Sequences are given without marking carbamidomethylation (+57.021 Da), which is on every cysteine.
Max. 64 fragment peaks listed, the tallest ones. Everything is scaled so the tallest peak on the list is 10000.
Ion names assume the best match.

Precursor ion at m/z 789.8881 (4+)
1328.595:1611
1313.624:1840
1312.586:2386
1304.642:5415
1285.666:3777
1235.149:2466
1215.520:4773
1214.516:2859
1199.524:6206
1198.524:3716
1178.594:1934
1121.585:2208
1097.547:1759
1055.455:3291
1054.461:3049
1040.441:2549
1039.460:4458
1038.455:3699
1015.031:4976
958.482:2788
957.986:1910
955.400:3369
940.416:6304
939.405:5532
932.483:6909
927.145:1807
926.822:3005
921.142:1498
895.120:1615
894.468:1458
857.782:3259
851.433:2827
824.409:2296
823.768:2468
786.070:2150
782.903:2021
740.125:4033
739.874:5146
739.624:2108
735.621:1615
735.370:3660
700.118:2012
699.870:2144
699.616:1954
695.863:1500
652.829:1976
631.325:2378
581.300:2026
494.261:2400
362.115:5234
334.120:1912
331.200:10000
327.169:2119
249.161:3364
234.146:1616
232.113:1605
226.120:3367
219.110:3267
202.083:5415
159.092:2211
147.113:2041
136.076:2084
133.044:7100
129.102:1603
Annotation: y_1-H2O 129.102, Imm-C(cam) 133.044, y_1 147.113, Imm-W 159.092, b_2 202.083, internal PQT 327.169, a_3 334.120, b_3 362.115, y_11²⁺ 652.829, y_24⁴⁺ 699.616, y_24⁴⁺ isotope 699.870, y_24⁴⁺ 2nd isotope 700.118, y_25⁴⁺ 739.624, y_25⁴⁺ isotope 739.874, y_25⁴⁺ 2nd isotope 740.125, y_13²⁺ 782.903, y_20³⁺ 786.070, y_21³⁺ 823.768, y_14²⁺ 851.433, y_24³⁺ 932.483, y_16²⁺ 957.986, y_16²⁺ isotope 958.482, y_20²⁺ 1178.594, y_21²⁺ 1235.149, y_22²⁺ 1285.666, y_11 1304.642
ID: SNCPQTLDNVLNVHFIPHTHDDVGWLK
How sure: 0.90
Molecular formula: C140H210N40O42S; Error: -0.4 ppm; Precursor neutral mass: 3155.523 Da; Order not shown by the fragments: S1-N2, P4-Q5, D8-L11, N12-V13, F15-I16, P17-L26

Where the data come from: Sample origin: Lepeophtheirus salmonis. The sample: material: cement (egg string material); time: adult female; extract: SDS-PAGE gel band at 100 kDa. Enzymatic digestion was performed using trypsin. Instrument and fragmentation method: Orbitrap Eclipse, HCD.